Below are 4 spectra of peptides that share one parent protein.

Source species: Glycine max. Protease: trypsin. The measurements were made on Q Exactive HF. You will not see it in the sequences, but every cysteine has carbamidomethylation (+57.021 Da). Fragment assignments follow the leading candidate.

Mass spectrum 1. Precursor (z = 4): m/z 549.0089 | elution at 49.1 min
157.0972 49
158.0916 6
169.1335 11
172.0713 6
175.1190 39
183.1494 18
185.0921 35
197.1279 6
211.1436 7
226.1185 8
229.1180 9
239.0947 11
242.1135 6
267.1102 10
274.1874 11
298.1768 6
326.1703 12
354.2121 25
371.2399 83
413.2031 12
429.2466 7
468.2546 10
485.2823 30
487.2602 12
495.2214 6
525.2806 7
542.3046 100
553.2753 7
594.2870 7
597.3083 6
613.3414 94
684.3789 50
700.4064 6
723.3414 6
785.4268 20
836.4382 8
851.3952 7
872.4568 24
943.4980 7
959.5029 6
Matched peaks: 175.12 y1 +R, 274.19 y2 +V, 371.24 y3 +P, 485.28 y4 +N, 542.30 y5 +G, 613.34 y6 +A, 684.38 y7 +A, 785.43 y8 +T, 872.46 y9 +S, 943.50 y10 +A, 185.09 b2 +SP, 298.18 b3 +I, 413.20 b4 +D, 158.09 y1-NH3, 354.21 y3-NH3, 468.25 y4-NH3, 525.28 y5-NH3, 157.10 a2, 169.13 int(PV-CO), 172.07 int(GN), 183.15 int(PI-CO), 197.13 int(PV), 211.14 int(PI), 229.12 int(ID), 326.17 int(PID)
Proposed sequence: SPIDTTGHGSHCASTAAGNPVR
Confidence: 99%
Probable second peptide in the scan: HEDIVEQVK/2 at m/z 548.79, with 267.11 b2, 495.22 b4, 594.29 b5, 851.40 b7, 959.50 y8

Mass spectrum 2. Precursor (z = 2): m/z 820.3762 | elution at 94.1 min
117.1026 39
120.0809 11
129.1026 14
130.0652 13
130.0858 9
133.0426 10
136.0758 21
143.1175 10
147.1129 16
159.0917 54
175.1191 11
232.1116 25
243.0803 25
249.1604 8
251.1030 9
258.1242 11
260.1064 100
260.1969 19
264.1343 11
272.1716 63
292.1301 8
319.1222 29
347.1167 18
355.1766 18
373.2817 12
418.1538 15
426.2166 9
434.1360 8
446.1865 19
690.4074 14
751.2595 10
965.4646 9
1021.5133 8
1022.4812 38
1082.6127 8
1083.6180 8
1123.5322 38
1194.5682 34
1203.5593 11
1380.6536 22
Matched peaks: 147.11 y1 +K, 260.20 y2 +L, 373.28 y3 +I, 690.41 y6 +TTD, 965.46 y8 +CD, 1022.48 y9 +G, 1123.53 y10 +T, 1194.57 y11 +A, 1380.65 y12 +W, 260.11 b2 +VC, 446.19 b3 +W, 129.10 y1-H2O, 130.09 y1-NH3, 232.11 a2, 258.12 int(WA), 319.12 int(CW-CO), 347.12 int(CW), 418.15 int(CWA), 434.14 int(TGCD), 133.04 imm C(cam), 159.09 imm W
Proposed sequence: VCWATGCDTTDILK
Confidence: 99%

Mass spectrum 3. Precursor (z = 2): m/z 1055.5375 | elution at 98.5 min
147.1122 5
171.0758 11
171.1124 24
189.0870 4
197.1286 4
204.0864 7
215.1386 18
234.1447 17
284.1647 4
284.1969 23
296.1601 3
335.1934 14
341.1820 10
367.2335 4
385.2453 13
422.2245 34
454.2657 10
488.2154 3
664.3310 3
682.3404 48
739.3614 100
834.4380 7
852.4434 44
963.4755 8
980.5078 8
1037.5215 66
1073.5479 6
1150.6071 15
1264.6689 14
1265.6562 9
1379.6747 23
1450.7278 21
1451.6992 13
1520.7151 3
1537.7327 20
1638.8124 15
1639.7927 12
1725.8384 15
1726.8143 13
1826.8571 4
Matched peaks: 147.11 y1 +K, 234.14 y2 +S, 335.19 y3 +T, 422.22 y4 +S, 682.34 y6 +PY, 739.36 y7 +G, 852.44 y8 +L, 980.51 y9 +Q, 1037.52 y10 +G, 1150.61 y11 +L, 1264.67 y12 +N, 1379.67 y13 +D, 1450.73 y14 +A, 1537.73 y15 +S, 1638.81 y16 +T, 1725.84 y17 +S, 1826.86 y18 +T, 171.11 b2 +GI, 284.20 b3 +L, 385.25 b4 +T, 1073.55 b11, 664.33 y6-H2O, 834.44 y8-H2O, 963.48 y9-NH3, 1520.72 y15-NH3, 367.23 b4-H2O, 454.27 b5-H2O, 171.08 int(TS-H2O), 189.09 int(TS), 197.13 int(LT-H2O), 215.14 int(LT)
Proposed sequence: GILTSTSADNLGQLGPYSTSK
Confidence: 99%

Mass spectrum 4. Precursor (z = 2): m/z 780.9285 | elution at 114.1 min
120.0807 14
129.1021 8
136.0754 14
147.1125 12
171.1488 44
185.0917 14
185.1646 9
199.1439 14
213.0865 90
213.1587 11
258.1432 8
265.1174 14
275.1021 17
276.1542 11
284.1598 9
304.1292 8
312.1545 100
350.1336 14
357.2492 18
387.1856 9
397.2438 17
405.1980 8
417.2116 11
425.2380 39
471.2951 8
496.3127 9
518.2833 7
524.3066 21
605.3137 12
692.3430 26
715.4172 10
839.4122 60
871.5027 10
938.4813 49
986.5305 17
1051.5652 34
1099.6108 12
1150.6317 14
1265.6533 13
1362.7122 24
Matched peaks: 147.11 y1 +K, 276.15 y2 +E, 405.20 y3 +E, 518.28 y4 +L, 605.31 y5 +S, 692.34 y6 +S, 839.41 y7 +F, 938.48 y8 +V, 1051.57 y9 +L, 1150.63 y10 +V, 1265.65 y11 +D, 1362.71 y12 +P, 199.14 b2 +VV, 129.10 y1-H2O, 258.14 y2-H2O, 387.19 y3-H2O, 171.15 a2, 185.09 int(PD-CO), 185.16 int(VL-CO), 213.09 int(PD), 213.16 int(VL), 312.15 int(VPD), 425.24 int(PDVL), 524.31 int(PDVLV), 120.08 imm F
Proposed sequence: VVPDVLVFSSLEEK
Confidence: 99%
Probable second peptide in the scan: EYGLIDGVIMNPLK/2 at m/z 781.42, with 350.13 b3, 357.25 y3, 471.30 y4, 715.42 y6, 871.50 y8, 986.53 y9, 1099.61 y10

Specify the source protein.
Cucumisin (LOC100793805, K7M592).

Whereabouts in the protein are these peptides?
SPIDTTGHGSHCASTAAGNPVR (190-211), VCWATGCDTTDILK (237-250), GILTSTSADNLGQLGPYSTSK (293-313), VVPDVLVFSSLEEK (684-697).

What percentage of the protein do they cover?
The protein has 737 residues and they cover 71 of them (10%).